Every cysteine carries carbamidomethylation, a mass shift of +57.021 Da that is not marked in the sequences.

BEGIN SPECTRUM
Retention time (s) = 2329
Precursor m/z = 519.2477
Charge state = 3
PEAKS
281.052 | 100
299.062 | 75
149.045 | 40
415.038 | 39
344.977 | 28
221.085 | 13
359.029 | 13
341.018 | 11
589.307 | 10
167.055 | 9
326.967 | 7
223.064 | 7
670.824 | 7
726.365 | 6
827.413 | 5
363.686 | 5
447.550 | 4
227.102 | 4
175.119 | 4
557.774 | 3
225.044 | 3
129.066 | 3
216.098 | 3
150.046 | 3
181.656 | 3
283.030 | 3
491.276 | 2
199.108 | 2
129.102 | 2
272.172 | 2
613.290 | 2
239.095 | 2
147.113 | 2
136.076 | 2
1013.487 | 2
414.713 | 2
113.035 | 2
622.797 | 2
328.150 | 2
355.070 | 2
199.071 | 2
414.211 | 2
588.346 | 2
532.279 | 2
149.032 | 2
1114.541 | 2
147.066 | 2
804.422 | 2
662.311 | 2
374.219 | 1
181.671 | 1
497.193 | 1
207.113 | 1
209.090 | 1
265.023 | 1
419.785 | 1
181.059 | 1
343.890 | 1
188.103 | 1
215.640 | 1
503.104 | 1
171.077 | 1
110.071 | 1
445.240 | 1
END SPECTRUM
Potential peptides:
  TNPETWTHGSAAQR	fairly confident, 90%
Modifications: none
Matched intensity: 14%
Cleavages seen: 8 of 13
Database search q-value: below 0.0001
Order not fixed by the main ion series: T1-N2, P3-E4, G9-A11, A12-Q13
Peak labels:
175.119,y1
374.219,y3
589.307,y6
726.365,y7
363.686,y7 2+
827.413,y8
414.211,y8 2+
1013.487,y9
1114.541,y10
557.774,y10 2+
670.824,y12 2+
447.550,y12 3+
216.098,b2
613.290,y11-H2O 2+
662.311,y12-NH3 2+
199.071,b2-NH3
188.103,a2
110.071,Imm-H
414.713,y8 2+ isotope

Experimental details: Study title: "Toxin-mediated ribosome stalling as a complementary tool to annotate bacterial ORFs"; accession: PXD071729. Derived from Mycobacterium tuberculosis H37Rv. The sample was digested using trypsin. Data were collected on Orbitrap Eclipse.